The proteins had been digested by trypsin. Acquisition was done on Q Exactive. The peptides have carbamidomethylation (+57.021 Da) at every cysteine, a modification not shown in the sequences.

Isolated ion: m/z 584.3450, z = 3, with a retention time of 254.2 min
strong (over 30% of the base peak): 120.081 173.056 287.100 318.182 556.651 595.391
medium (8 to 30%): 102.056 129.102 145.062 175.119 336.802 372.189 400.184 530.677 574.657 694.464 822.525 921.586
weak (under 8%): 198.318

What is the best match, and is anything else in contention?
1) [+43.0058]-ENILGFIVQVPPLLR (90%)

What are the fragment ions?
175.119: y1, 595.391: y5, 694.464: y6, 822.525: y7, 921.586: y8, 173.056: b1, 287.100: b2, 400.184: b3, 145.062: a1, 372.189: a3, 318.182: internal LGF, 102.056: immonium E, 120.081: immonium F

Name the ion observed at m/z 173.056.
m/z 173.056 is b1: the first residue (E), charge 1+.

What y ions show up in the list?
y1, y5, y6, y7 and y8.

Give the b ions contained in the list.
b1, b2 and b3.

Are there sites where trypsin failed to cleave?
It has none.